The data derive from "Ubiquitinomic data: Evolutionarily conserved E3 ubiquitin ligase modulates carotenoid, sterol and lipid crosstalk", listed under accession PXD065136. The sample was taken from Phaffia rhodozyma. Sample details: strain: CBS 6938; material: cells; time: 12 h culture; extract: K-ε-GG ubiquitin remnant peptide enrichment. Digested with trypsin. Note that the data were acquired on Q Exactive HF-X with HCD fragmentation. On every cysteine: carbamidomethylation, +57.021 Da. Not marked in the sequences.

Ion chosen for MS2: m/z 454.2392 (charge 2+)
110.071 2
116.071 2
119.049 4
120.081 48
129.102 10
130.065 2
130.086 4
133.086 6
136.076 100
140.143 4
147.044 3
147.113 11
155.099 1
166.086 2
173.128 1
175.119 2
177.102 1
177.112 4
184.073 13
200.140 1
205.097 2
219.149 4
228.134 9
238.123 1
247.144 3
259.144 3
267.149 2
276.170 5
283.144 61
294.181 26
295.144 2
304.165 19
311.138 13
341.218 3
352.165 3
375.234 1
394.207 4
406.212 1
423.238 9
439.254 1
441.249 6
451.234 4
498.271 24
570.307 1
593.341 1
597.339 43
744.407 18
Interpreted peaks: 120.08 (imm F); 129.10 (y1-H2O); 130.09 (y1-NH3); 136.08 (imm Y); 147.11 (y1); 177.10 (internal GF-CO); 205.10 (internal GF); 219.15 (internal FV-CO); 247.14 (internal FV); 267.15 (internal FF-CO); 276.17 (y2-H2O); 283.14 (a2); 294.18 (y2); 295.14 (internal FF); 304.17 (internal FVG); 311.14 (b2); 352.17 (internal GFF); 423.24 (y3-H2O); 441.25 (y3); 451.23 (internal FVGF); 498.27 (y4); 597.34 (y5); 744.41 (y6)
Best match: YFVGFFK
Confidence: 99%
Modified residues: none
Mass error: -0.1 ppm
Backbone bonds with an ion: 6 of 6
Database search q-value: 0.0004
Protein: Nuclear pore protein (A0A0F7SFQ0)
Location: 432-438
Species: Phaffia rhodozyma
Observed mass: 906.464 Da